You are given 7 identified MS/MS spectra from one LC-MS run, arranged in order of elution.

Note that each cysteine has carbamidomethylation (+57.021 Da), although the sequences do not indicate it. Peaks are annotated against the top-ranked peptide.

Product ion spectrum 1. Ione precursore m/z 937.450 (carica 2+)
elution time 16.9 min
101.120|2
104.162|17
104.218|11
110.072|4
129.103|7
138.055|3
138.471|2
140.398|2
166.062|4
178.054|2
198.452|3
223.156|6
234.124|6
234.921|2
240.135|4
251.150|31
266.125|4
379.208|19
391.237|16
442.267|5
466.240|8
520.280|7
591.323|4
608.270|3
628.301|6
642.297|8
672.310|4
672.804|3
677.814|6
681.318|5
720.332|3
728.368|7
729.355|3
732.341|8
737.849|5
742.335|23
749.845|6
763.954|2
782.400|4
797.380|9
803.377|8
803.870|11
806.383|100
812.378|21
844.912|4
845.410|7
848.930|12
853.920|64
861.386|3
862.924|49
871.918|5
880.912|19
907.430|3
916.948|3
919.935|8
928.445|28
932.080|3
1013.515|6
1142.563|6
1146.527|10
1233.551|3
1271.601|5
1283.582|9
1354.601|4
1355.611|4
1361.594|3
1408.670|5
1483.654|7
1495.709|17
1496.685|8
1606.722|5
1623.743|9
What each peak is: y3 +KLM 391.237, y4 +E 520.280, y5 +A 591.323, y6 +H 728.368, y8 +RE 1013.515, y9 +E 1142.563, y10 +E 1271.601, y11 +H 1408.670, y12 +S 1495.709, y13 +Q 1623.743, y13²⁺ 812.378, y14²⁺ +H 880.912, b2 +LH 251.150, b3 +Q 379.208, b4 +S 466.240, b6 +HE 732.341, b7 +E 861.386, b9 +RE 1146.527, b10 +H 1283.582, b10²⁺ 642.297, b11²⁺ +A 677.814, b12 +E 1483.654, b12²⁺ 742.335, b13²⁺ +K 806.383, b14²⁺ +L 862.924, y13-NH3 1606.722, y13-H2O²⁺ 803.377, y13-NH3²⁺ 803.870, b13-H2O²⁺ 797.380, b14-H2O²⁺ 853.920, a2 223.156, precursor-H2O²⁺ 928.445, int. HQ 266.125, int. AEKL 442.267, imm. H 110.072
Hits: {"LHQSHEEREHAEKLM": "99%"}
Molecular formula: C78H124N26O26S | Theoretical neutral mass: 1872.8901 Da | Taxon: Homo sapiens | Peptide ends: one end was not made by the enzyme | Stretches of unproven order: R8-E9

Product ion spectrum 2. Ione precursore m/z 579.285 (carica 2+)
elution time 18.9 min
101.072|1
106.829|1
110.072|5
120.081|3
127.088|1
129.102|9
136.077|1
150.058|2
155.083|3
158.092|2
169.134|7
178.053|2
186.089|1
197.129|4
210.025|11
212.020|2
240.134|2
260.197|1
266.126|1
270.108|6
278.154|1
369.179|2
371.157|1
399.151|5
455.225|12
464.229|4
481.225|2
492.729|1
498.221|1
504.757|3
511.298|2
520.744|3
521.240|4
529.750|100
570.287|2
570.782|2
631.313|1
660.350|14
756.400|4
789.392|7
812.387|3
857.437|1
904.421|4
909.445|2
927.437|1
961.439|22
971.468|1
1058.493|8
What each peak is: y1 +M 150.058, y2 +K 278.154, y5 +PRE 660.350, y6 +E 789.392, y7 +D 904.421, y8 +G 961.439, y8²⁺ 481.225, y9 +P 1058.493, y9²⁺ 529.750, b2 +VP 197.129, b4 +GD 369.179, b5 +E 498.221, b9²⁺ 504.757, y9-H2O²⁺ 520.744, y9-NH3²⁺ 521.240, a2 169.134, int. PG-CO 127.088, int. PG 155.083, int. PGD 270.108, int. PGDE 399.151, int. PREK 511.298
Hits: {"VPGDEPREKM": "99%"}
Molecular formula: C48H80N14O17S | Theoretical neutral mass: 1156.5547 Da | Taxon: Homo sapiens | Peptide ends: one end was not made by the enzyme | Stretches of unproven order: P6-E8

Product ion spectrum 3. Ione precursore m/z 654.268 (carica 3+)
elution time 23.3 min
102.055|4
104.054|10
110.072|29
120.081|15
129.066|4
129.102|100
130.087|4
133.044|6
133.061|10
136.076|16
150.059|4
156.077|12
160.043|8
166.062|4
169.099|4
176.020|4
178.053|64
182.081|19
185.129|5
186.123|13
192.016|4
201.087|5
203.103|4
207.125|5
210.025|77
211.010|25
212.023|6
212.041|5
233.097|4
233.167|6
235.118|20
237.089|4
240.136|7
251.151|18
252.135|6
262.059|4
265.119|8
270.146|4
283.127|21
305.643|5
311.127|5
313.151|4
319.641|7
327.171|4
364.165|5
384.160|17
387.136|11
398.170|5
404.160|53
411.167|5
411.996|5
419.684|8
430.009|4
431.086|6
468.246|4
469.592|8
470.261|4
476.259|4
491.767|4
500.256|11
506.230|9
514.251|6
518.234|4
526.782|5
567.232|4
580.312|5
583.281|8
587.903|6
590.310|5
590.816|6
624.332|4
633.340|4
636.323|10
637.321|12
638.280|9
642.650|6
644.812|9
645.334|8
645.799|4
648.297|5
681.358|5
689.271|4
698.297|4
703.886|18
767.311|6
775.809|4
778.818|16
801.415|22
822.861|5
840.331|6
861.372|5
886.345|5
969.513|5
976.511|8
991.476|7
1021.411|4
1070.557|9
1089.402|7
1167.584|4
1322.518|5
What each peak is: y1 +Y 182.081, y2 +T 283.127, y4 +GK 468.246, y5 +D 583.281, y6 +D 698.297, y7 +Y 861.372, y8 +C 1021.411, y11 +EAT 1322.518, y13²⁺ +PH 778.818, b3 +KCD 404.160, b5 +PH 638.280, b5²⁺ 319.641, b6 +E 767.311, b6²⁺ 384.160, b7²⁺ +A 419.684, b11²⁺ 689.271, y2-H2O 265.119, b3-NH3 387.136, b5-NH3²⁺ 311.127, b7-NH3²⁺ 411.167, int. PHE 364.165, imm. E 102.055, imm. H 110.072, imm. C(cam) 133.044, imm. Y 136.076
Hits: {"KCDPHEATCYDDGKTY at M+1": "99%"}
Molecular formula: C81H118N22O31S2 | Theoretical neutral mass: 1958.7775 Da | Taxon: Homo sapiens | Stretches of unproven order: K1-D3, P4-H5, G13-K14

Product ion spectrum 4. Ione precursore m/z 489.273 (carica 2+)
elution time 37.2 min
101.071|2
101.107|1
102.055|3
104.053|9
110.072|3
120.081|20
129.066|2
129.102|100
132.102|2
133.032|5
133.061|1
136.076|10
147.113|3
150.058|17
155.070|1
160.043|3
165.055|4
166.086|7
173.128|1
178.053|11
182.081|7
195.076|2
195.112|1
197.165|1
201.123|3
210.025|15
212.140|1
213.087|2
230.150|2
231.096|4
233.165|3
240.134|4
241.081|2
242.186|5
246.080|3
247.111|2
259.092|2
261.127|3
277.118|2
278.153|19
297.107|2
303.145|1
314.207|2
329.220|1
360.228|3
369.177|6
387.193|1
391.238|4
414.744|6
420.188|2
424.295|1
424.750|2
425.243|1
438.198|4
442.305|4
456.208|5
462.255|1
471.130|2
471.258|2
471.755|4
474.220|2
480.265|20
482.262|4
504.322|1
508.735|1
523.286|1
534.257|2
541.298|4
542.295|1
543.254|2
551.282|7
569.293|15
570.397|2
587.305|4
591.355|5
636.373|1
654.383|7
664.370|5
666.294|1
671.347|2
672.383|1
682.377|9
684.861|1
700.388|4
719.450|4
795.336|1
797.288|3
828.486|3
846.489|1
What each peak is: y1 +M 150.058, y2 +K 278.153, y3 +I 391.238, y4 +I 504.322, y5 +S 591.355, y6 +K 719.450, y6²⁺ 360.228, y7²⁺ +E 424.750, b2 +EE 259.092, b4 +KS 474.220, b5 +I 587.305, b6 +I 700.388, b7 +K 828.486, b7²⁺ 414.744, y2-NH3 261.127, b2-H2O 241.081, b3-H2O 369.177, b4-H2O 456.208, b5-H2O 569.293, b6-H2O 682.377, a1 102.055, a2 231.096, precursor-H2O²⁺ 480.265, int. SII 314.207, int. KSI 329.220, int. KSII 442.305, imm. K 101.107, imm. M 104.053
Hits: {"EEKSIIKM": "90%"}
Molecular formula: C42H76N10O14S | Theoretical neutral mass: 976.5263 Da | Taxon: Homo sapiens | Peptide ends: one end was not made by the enzyme | Stretches of unproven order: none

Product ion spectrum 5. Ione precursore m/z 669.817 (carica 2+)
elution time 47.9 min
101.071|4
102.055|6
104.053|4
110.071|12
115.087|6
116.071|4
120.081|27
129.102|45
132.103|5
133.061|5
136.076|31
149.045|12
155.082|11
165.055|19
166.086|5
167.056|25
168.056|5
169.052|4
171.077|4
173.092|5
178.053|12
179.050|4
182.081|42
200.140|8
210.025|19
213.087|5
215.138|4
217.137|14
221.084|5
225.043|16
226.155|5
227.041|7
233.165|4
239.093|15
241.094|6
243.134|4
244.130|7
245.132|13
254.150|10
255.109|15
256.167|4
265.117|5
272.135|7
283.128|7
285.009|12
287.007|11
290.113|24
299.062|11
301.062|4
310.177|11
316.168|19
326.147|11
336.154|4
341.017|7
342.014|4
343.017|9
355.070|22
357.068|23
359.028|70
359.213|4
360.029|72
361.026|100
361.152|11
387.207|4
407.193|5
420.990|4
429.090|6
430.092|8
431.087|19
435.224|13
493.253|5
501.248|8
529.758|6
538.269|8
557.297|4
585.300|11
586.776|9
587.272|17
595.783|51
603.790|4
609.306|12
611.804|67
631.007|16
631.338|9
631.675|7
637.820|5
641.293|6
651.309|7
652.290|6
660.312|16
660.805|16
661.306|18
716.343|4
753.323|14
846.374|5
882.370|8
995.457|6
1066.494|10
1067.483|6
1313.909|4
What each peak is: y1 +F 166.086, y4 +RGN 493.253, y6 +ME 753.323, y7 +E 882.370, y8 +I 995.457, y9 +A 1066.494, y10²⁺ +R 611.804, b2 +DR 272.135, b5 +AIE 585.300, b6 +M 716.343, b8²⁺ +ER 501.248, b9²⁺ +G 529.758, b10²⁺ +N 586.776, b2-NH3 255.109, b3-NH3 326.147, precursor-H2O²⁺ 660.312, precursor-NH3²⁺ 660.805, imm. E 102.055, imm. M 104.053, imm. F 120.081, precursor-NH3²⁺+i 661.306
Hits: {"DRAIEMERGNF at M+1": "99%"}
Molecular formula: C55H88N18O19S | Theoretical neutral mass: 1336.6194 Da | Taxon: Homo sapiens | Stretches of unproven order: none

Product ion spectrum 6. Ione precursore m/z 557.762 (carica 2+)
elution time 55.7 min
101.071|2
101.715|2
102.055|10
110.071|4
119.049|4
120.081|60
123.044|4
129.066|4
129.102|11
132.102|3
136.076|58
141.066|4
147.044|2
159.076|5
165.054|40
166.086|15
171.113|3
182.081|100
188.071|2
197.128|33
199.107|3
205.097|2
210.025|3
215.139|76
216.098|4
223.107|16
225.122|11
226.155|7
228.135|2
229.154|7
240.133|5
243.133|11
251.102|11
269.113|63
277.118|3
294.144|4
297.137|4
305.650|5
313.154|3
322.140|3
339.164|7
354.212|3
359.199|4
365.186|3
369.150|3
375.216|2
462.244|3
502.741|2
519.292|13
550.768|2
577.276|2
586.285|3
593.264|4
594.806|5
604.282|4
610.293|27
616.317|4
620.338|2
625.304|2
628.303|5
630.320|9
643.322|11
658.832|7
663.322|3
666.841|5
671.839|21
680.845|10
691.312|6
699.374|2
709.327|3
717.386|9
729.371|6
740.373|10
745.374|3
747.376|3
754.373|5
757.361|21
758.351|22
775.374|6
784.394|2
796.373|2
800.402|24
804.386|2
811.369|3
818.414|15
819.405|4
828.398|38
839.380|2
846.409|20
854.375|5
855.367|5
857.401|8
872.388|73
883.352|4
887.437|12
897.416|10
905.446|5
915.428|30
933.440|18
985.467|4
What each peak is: y1 +Y 182.081, y2 +S 269.113, y5 +RFA 643.322, y6 +D 758.351, y7 +N 872.388, y8 +L 985.467, b2 +EL 243.133, b5 +NDR 628.303, b6 +F 775.374, b7 +A 846.409, b8 +S 933.440, y2-H2O 251.102, y3-H2O 322.140, y5-H2O 625.304, y5-H2O²⁺ 313.154, y7-H2O 854.375, y7-NH3 855.367, b2-H2O 225.122, b3-H2O 339.164, b5-H2O 610.293, b5-H2O²⁺ 305.650, b6-H2O 757.361, b7-H2O 828.398, b8-H2O 915.428, a1 102.055, a2 215.139, a6 747.376, a7 818.414, a8 905.446, int. AS-H2O 141.066, int. AS 159.076, int. LN 228.135, int. RFA 375.216, int. RFAS 462.244, imm. F 120.081, imm. Y 136.076
Hits: {"ELNDRFASY": "99%"}
Molecular formula: C49H71N13O17 | Theoretical neutral mass: 1113.5091 Da | Taxon: Homo sapiens | Peptide ends: one end was not made by the enzyme | Stretches of unproven order: none

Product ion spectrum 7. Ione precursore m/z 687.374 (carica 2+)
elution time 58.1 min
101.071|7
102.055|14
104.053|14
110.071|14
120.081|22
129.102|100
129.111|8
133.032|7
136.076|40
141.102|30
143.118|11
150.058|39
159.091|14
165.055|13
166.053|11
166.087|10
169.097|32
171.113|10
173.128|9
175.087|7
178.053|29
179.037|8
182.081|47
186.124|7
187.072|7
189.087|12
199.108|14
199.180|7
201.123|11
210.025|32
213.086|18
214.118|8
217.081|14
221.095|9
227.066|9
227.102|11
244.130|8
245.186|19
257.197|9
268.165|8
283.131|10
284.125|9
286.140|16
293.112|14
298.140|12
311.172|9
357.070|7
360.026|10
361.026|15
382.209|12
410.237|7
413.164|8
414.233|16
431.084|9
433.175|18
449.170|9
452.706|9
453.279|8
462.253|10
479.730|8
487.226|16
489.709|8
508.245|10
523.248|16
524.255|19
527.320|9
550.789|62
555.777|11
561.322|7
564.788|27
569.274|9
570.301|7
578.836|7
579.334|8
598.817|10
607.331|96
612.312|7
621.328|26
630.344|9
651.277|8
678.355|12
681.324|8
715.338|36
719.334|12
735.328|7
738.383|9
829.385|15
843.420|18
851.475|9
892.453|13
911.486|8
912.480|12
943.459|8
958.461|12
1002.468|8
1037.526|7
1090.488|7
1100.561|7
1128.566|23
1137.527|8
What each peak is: y2 +IL 245.186, y10²⁺ 578.836, b2 +SE 217.081, b4 +NR 487.226, b6 +VE 715.338, b7 +K 843.420, b8 +D 958.461, b8²⁺ 479.730, b9²⁺ +G 508.245, b10 +L 1128.566, b10²⁺ 564.788, b11²⁺ +I 621.328, b5-NH3 569.274, b10-H2O²⁺ 555.777, a2 189.087, precursor-NH3²⁺ 678.355, imm. E 102.055, y10²⁺+i 579.334
Hits: {"SENRVEKDGLIL at M+1": "99%"}
Molecular formula: C58H101N17O21 | Theoretical neutral mass: 1371.7358 Da | Taxon: Homo sapiens | Stretches of unproven order: S1-E2, N3-R4, V5-E6

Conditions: Species of origin: Homo sapiens. Sample conditions: material: prefrontal cortex, sarkosyl-insoluble filament extract; clinical group: FTLD-TDP type C; extract: sarkosyl-insoluble, chymotrypsin digest; fraction: 1. Protease for the digest: chymotrypsin. The peptide ions were fragmented by HCD; the mass spectrometer was Q Exactive Plus.